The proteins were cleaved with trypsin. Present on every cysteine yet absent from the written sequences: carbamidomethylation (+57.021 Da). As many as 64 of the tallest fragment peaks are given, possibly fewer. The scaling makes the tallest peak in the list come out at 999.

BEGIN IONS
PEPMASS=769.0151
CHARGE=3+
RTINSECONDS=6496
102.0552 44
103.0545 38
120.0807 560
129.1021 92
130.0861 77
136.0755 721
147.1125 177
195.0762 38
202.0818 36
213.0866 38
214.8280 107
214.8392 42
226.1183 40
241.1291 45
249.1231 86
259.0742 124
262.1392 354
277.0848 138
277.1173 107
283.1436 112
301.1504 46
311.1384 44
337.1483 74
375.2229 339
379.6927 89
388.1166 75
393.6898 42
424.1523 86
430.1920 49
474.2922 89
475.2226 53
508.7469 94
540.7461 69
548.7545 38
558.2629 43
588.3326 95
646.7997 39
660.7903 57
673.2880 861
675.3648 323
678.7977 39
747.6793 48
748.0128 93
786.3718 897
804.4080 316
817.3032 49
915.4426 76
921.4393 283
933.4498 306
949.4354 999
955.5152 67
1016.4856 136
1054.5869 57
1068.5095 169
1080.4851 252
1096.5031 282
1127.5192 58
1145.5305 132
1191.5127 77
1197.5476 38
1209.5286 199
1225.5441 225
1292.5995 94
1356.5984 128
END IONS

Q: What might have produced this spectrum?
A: TREGNDLYFEM(ox)EESNVLDK, 99%

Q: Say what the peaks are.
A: 147.1125 y1 +K; 262.1392 y2 +D; 375.2229 y3 +L; 474.2922 y4 +V; 588.3326 y5 +N; 675.3648 y6 +S; 804.4080 y7 +E; 933.4498 y8 +E; 1080.4851 y9 +M(ox); 540.7461 y9(2+); 1209.5286 y10 +E; 1356.5984 y11 +F; 678.7977 y11(2+); 558.2629 b5; 673.2880 b6 +D; 337.1483 b6(2+); 786.3718 b7 +L; 393.6898 b7(2+); 949.4354 b8 +Y; 475.2226 b8(2+); 1096.5031 b9 +F; 548.7545 b9(2+); 1225.5441 b10 +E; 129.1021 y1-18; 130.0861 y1-17; 915.4426 y8-18; 1016.4856 y9-64; 508.7469 y9-64(2+); 1145.5305 y10-64; 1191.5127 y10-18; 1292.5995 y11-64; 646.7997 y11-64(2+); 241.1291 b2-17; 921.4393 a8; 1068.5095 a9; 1197.5476 a10; 747.6793 p-64(3+); 202.0818 int(SN); 249.1231 int(FE-28); 259.0742 int(EM(ox)-18); 277.0848 int(EM(ox)); 277.1173 int(FE); 283.1436 int(YF-28); 301.1504 int(SNV); 311.1384 int(YF); 424.1523 int(FEM(ox)); 430.1920 int(ESNV); 102.0552 E immonium; 120.0807 F immonium; 136.0755 Y immonium; 748.0128 p-64(3+) isotope

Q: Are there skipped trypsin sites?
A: The missed-cleavage count is 1, with no cut after R2.

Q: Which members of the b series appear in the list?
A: b5, b6, b7, b8, b9 and b10.